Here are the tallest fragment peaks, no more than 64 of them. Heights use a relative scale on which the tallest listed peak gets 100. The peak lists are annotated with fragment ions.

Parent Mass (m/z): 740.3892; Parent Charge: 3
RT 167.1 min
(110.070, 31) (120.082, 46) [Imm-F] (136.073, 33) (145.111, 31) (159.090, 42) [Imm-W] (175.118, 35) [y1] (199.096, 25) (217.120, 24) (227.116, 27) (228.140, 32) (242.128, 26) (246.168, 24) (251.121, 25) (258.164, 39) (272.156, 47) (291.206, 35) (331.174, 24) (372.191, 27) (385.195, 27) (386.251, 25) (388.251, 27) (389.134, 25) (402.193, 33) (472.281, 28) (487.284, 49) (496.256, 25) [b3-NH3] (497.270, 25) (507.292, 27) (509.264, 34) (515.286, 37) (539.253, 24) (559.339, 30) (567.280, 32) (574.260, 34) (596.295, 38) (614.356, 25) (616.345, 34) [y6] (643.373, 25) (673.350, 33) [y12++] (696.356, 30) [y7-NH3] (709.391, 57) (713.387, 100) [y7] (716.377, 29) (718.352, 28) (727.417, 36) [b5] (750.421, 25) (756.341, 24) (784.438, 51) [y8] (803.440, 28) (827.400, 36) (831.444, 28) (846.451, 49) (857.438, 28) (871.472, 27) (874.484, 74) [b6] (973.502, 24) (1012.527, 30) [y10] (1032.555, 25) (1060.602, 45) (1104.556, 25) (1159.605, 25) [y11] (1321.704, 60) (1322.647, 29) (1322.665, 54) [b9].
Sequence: [+144.1021]-RPDLTFWFDIAPELGAAR, 99%
Modified residues: an iTRAQ 4-plex tag on the N-terminus | Calculated monoisotopic mass: 2218.1657 Da | Error: -9.0 ppm | Share of listed intensity explained: 28% | Cleavages seen: 9 of 17 | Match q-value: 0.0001 | Protein match: Thymidylate kinase (tmk, B7JC13) | Protein positions: 133-150 | Taxon: Acidithiobacillus ferrooxidans | Observed mass: 2218.146 Da | Order not shown by the fragments: R1-T5, E13-A17

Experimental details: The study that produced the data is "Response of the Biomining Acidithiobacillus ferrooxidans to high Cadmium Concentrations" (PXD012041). The analysed material came from Acidithiobacillus ferrooxidans ATCC 53993. Peptides were produced with trypsin as the protease. Measurements were performed with TripleTOF 5600 as the instrument.